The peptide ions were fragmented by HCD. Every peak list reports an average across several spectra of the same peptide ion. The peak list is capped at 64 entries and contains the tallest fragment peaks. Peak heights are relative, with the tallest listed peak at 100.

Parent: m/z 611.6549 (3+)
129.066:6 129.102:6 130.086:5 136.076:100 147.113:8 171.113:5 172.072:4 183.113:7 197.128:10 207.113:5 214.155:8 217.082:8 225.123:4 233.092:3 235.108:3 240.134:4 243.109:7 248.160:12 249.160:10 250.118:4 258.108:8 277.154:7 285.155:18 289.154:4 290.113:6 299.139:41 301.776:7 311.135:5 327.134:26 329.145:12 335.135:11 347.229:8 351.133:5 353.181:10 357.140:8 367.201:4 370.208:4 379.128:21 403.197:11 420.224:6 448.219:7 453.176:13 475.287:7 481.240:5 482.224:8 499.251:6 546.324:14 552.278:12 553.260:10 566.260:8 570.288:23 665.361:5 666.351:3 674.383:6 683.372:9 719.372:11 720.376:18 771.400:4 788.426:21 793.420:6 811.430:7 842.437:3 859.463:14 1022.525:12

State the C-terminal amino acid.
Lysine (K).

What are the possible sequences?
QIQEALQYANQAQVTK
Conf.: near certain, 99%

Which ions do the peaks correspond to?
{"129.102": "y_1-H2O", "130.086": "y_1-NH3", "136.076": "immonium Y", "147.113": "y_1", "207.113": "int(YA-CO)", "214.155": "a_2", "225.123": "b_2-NH3", "235.108": "int(YA)", "243.109": "int(NQ)", "248.160": "y_2", "258.108": "int(QE)", "311.135": "int(QEA-H2O)", "329.145": "int(QEA)", "347.229": "y_3", "353.181": "b_3-NH3", "370.208": "b_3", "475.287": "y_4", "481.240": "b_4-H2O", "482.224": "b_4-NH3", "499.251": "b_4", "546.324": "y_5", "552.278": "b_5-H2O", "553.260": "b_5-NH3", "570.288": "b_5", "665.361": "b_6-H2O", "666.351": "b_6-NH3", "674.383": "y_6", "683.372": "b_6", "771.400": "y_7-NH3", "788.426": "y_7", "793.420": "b_7-H2O", "811.430": "b_7", "842.437": "y_8-NH3", "859.463": "y_8", "1022.525": "y_9"}

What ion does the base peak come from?
The signal at m/z 136.076 is annotated immonium Y: the immonium ion of tyrosine.

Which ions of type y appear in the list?
y1, y2, y3, y4, y5, y6, y7, y8 and y9.